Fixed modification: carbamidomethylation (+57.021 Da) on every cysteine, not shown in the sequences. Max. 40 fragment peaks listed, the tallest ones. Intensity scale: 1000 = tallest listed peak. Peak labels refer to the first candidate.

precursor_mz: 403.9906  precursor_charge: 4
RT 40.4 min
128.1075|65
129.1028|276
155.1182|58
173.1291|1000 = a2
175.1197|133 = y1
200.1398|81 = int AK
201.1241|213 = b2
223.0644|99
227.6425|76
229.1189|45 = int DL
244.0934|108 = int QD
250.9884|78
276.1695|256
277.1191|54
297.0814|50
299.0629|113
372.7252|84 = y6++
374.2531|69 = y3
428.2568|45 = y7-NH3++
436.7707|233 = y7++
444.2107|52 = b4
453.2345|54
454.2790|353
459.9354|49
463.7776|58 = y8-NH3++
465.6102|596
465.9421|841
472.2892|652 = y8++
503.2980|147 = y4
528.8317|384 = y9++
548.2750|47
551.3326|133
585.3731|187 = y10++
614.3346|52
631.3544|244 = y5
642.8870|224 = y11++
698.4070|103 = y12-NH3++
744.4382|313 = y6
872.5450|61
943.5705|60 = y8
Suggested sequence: TVQDLLAKLQEAKR
Estimated confidence: near certain
Formula: C70H125N21O22
Mass error: +1.5 ppm
Share of listed intensity explained: 57%
Protein's organism: Homo sapiens
Precursor neutral mass: 1611.933 Da

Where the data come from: The sample is from Homo sapiens. enzyme=trypsin. The data were collected using HCD fragmentation.